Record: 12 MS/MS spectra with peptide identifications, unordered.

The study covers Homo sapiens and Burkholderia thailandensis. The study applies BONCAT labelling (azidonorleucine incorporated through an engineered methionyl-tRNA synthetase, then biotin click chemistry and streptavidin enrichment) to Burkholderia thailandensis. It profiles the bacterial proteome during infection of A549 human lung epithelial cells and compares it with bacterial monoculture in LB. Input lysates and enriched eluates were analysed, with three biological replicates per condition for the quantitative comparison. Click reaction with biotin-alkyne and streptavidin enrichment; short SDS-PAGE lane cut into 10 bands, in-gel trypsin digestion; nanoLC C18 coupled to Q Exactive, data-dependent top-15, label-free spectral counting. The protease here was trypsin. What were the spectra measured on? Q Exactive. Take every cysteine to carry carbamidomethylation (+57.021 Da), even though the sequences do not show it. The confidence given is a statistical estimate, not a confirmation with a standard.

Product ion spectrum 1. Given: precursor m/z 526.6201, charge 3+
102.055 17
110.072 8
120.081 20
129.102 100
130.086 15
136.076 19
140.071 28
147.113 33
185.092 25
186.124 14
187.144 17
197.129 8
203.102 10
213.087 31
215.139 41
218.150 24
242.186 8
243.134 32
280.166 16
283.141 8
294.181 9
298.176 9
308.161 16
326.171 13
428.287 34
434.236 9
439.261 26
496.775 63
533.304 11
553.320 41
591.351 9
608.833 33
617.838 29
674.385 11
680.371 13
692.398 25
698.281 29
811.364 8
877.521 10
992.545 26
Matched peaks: 102.06: a1, 129.10: y1-H2O, 130.09: y1-NH3, 136.08: imm(Y), 147.11: y1, 186.12: int GK, 187.14: int TI-CO, 197.13: int TI-H2O, 203.10: a2, 213.09: b2-H2O, 215.14: int TI, 218.15: y2, 243.13: int IE, 326.17: b3-H2O, 428.29: y4, 439.26: y8^2+, 496.78: y9^2+, 553.32: y10^2+, 591.35: y5, 608.83: y11-H2O^2+, 617.84: y11^2+, 674.39: y12^2+, 692.40: y6, 877.52: y8, 992.55: y9
Call: ETIELDGKTYPLAK
Confidence in the match: firm, 99%
Modified residues: none

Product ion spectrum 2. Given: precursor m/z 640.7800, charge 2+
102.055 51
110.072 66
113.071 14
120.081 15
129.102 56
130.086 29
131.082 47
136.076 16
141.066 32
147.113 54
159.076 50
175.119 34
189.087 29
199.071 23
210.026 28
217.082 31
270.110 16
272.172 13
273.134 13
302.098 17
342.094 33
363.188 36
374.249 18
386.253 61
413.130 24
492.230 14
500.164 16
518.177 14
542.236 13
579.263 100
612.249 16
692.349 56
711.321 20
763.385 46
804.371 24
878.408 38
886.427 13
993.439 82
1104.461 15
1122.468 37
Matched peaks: 102.06: imm(E), 129.10: y1-H2O, 130.09: y1-NH3, 131.08: a2, 141.07: b2-H2O, 147.11: y1, 159.08: b2, 189.09: int SE-CO, 199.07: int SE-H2O, 217.08: int SE, 270.11: b3-H2O, 302.10: int DDA, 363.19: y3, 492.23: y4, 500.16: b5-H2O, 518.18: b5, 579.26: y5, 692.35: y6, 763.39: y7, 878.41: y8, 993.44: y9, 1104.46: y10-H2O
Call: ASEDDALSETDK
Confidence in the match: firm, 99%
Modified residues: none

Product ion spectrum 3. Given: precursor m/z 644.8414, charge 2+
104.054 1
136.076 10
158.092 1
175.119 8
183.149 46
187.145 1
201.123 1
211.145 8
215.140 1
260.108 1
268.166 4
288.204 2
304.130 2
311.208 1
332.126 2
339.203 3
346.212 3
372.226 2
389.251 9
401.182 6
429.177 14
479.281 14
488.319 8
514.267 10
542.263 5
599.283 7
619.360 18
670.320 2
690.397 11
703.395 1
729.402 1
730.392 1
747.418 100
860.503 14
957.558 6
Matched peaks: 104.05: imm(M), 136.08: imm(Y), 158.09: y1-NH3, 175.12: y1, 183.15: int PI-CO, 187.15: int TL-CO, 201.12: int VT, 211.15: int PI, 215.14: int TL, 260.11: int GAM, 268.17: int PIG, 288.20: y2, 304.13: a3, 332.13: b3, 339.20: int PIGA, 372.23: y3-NH3, 389.25: y3, 401.18: a4, 429.18: b4, 479.28: y9^2+, 488.32: y4, 514.27: a5, 542.26: b5, 599.28: b6, 619.36: y5, 670.32: b7, 690.40: y6, 729.40: y7-H2O, 730.39: y7-NH3, 747.42: y7, 860.50: y8, 957.56: y9
Call: [-17.0265]-QGYPIGAMVTLR
Confidence in the match: firm, 99%
Modified residues: cyclisation to pyroglutamate on the N-terminus

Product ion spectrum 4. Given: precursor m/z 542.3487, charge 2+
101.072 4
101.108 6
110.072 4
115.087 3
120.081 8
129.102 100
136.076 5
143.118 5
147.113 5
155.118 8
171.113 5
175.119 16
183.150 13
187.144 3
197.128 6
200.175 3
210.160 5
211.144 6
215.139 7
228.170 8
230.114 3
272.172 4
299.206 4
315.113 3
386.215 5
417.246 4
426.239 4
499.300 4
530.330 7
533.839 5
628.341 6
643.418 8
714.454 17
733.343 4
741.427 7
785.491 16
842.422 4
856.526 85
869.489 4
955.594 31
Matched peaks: 101.11: a1, 143.12: int VA-CO, 171.11: int VA, 175.12: y1, 200.18: a2, 210.16: b2-H2O, 211.14: b2-NH3, 228.17: b2, 299.21: b3, 417.25: y3, 530.33: y4, 533.84: p-NH3^2+, 643.42: y5, 714.45: y6, 785.49: y7, 856.53: y8, 955.59: y9
Call: KVAAALLIER
Confidence in the match: firm, 99%
Modified residues: none

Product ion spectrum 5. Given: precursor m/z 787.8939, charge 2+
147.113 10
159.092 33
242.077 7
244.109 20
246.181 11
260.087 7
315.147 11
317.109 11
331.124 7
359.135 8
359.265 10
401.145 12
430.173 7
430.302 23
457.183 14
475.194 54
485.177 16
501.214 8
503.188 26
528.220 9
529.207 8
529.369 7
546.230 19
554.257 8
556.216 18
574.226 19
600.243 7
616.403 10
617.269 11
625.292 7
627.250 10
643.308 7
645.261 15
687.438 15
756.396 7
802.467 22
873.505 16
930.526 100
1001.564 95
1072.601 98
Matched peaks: 147.11: y1, 159.09: imm(W), 242.08: b3-H2O, 244.11: int GW, 246.18: y2, 260.09: b3, 315.15: int GWA, 317.11: b4, 359.14: int DGW, 359.27: y3, 430.17: int DGWA, 430.30: y4, 475.19: a5, 485.18: b5-H2O, 503.19: b5, 529.37: y5, 546.23: a6, 556.22: b6-H2O, 574.23: b6, 616.40: y6, 617.27: a7, 627.25: b7-H2O, 645.26: b7, 687.44: y7, 802.47: y8, 873.51: y9, 930.53: y10, 1001.56: y11, 1072.60: y12
Call: GSDGWAAGADASVALVK
Confidence in the match: firm, 99%
Modified residues: none

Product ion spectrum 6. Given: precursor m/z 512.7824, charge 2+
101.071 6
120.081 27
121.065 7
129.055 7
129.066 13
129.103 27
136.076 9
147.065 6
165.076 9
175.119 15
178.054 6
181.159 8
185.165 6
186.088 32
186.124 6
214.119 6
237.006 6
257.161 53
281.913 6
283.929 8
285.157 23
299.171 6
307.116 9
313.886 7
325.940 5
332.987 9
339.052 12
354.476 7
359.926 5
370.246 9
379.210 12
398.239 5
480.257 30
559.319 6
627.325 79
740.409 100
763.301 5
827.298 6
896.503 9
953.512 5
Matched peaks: 101.07: a2, 120.08: imm(F), 129.07: b2, 175.12: y1, 186.09: b3, 214.12: int GGV, 257.16: a4, 285.16: b4, 370.25: a5, 379.21: y3, 398.24: b5, 480.26: y4, 627.33: y5, 740.41: y6, 896.50: y8, 953.51: y9
Call: AGGVLFTGFR
Confidence in the match: firm, 99%
Modified residues: none

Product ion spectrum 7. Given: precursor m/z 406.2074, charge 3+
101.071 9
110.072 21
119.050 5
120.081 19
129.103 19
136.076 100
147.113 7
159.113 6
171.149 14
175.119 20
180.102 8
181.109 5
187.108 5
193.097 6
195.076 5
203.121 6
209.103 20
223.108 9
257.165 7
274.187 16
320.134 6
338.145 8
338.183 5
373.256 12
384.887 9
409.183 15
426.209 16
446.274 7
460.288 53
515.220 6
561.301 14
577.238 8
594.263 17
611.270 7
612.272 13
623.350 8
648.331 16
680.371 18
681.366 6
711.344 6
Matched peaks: 101.07: imm(Q), 110.07: imm(H), 136.08: imm(Y), 159.11: int SV-CO, 175.12: y1, 181.11: a2, 187.11: int SV, 209.10: b2, 274.19: y2, 320.13: b3-H2O, 338.15: b3, 373.26: y3, 409.18: b4, 460.29: y4, 577.24: b6-NH3, 594.26: b6, 623.35: y5, 680.37: y6
Call: HAEAQGYSVVR
Confidence in the match: firm, 99%
Modified residues: none

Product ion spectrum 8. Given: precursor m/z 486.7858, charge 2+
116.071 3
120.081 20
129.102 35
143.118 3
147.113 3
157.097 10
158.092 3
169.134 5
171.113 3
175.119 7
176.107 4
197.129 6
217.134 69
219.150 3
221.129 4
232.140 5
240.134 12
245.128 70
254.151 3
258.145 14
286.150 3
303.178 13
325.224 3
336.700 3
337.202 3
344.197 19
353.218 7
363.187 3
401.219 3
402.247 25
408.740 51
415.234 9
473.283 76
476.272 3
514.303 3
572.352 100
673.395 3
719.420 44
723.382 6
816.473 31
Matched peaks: 120.08: imm(F), 129.10: a2, 143.12: int VA-CO, 157.10: b2, 158.09: y1-NH3, 169.13: int VP-CO, 171.11: int VA, 175.12: y1, 197.13: int VP, 217.13: int PF-CO, 232.14: y2, 245.13: int PF, 254.15: b3, 286.15: y3-NH3, 303.18: y3, 344.20: int VPF, 401.22: b4, 402.25: y4, 408.74: y8^2+, 415.23: int PFVA, 473.28: y5, 514.30: int PFVAV, 572.35: y6, 719.42: y7, 816.47: y8
Call: GVPFVAVAGR
Confidence in the match: firm, 99%
Modified residues: none

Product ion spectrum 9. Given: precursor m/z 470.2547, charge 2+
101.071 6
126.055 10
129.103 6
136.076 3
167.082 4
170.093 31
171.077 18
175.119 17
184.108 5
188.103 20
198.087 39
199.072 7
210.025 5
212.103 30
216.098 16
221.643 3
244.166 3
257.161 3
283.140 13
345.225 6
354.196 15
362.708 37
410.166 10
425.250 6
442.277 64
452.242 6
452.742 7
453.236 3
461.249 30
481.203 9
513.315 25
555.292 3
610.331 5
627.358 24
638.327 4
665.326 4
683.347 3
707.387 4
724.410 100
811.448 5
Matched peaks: 101.07: a1, 175.12: y1, 184.11: int PN-CO, 188.10: a2, 198.09: b2-H2O, 199.07: b2-NH3, 212.10: int PN, 216.10: b2, 221.64: y4^2+, 257.16: y5^2+, 283.14: int PNA, 345.23: y3, 354.20: y7-NH3^2+, 362.71: y7^2+, 410.17: b4-NH3, 425.25: y4-NH3, 442.28: y4, 461.25: p-H2O^2+, 481.20: b5-NH3, 513.32: y5, 610.33: y6-NH3, 627.36: y6, 707.39: y7-NH3, 724.41: y7, 811.45: y8
Call: QSPNAPAVR
Confidence in the match: firm, 99%
Modified residues: none

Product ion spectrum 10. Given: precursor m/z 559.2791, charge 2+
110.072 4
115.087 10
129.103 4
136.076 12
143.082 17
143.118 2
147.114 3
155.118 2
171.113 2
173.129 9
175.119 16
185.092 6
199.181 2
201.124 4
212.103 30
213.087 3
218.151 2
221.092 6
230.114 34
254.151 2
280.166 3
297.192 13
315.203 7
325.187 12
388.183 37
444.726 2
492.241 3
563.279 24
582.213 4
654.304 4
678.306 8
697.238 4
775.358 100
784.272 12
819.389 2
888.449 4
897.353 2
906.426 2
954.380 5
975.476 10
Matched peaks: 115.09: a2, 143.08: b2, 173.13: int SL-CO, 175.12: y1, 185.09: int PD-CO, 201.12: int SL, 212.10: b3-H2O, 213.09: int PD, 230.11: b3, 325.19: b4-H2O, 388.18: y7^2+, 444.73: y8^2+, 492.24: y4, 563.28: y5, 678.31: y6, 775.36: y7, 888.45: y8, 975.48: y9
Call: AASLPDATTDR
Confidence in the match: firm, 99%
Modified residues: none

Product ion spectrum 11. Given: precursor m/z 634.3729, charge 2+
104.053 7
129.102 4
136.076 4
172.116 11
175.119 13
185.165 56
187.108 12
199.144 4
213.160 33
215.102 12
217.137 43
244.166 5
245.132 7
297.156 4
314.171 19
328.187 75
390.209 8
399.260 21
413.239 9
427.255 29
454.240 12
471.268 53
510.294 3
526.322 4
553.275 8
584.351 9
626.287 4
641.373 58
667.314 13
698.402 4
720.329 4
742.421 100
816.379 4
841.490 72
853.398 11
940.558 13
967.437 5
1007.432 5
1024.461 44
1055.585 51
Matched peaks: 175.12: y1, 185.17: a2, 187.11: int VD-CO, 199.14: int VV, 213.16: b2, 215.10: int VD, 297.16: int PAQ, 314.17: int VDV, 328.19: b3, 399.26: a4, 413.24: int VDVV, 427.26: b4, 454.24: y4-NH3, 471.27: y4, 526.32: b5, 584.35: y5, 641.37: y6, 742.42: y7, 841.49: y8, 940.56: y9, 1055.59: y10
Call: IVDVVTGLPAQR
Confidence in the match: firm, 99%
Modified residues: none

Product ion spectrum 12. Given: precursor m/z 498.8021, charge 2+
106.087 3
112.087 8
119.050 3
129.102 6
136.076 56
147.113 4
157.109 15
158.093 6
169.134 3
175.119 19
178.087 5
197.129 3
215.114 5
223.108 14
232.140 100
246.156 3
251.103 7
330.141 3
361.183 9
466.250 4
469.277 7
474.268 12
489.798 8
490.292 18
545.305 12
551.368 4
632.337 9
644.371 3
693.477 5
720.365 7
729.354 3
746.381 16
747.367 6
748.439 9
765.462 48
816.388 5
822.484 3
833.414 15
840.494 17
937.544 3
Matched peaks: 112.09: imm(R-NH3), 157.11: y1-H2O, 158.09: y1-NH3, 169.13: int PV-CO, 175.12: y1, 197.13: int PV, 215.11: y2-NH3, 232.14: y2, 330.14: y3-NH3, 489.80: p-H2O^2+, 490.29: p-NH3^2+, 545.31: y5, 551.37: b5, 644.37: y6, 748.44: b7-NH3, 765.46: b7, 822.48: b8, 840.49: y8
Call: RPVVVVDGR
Confidence in the match: firm, 99%
Modified residues: none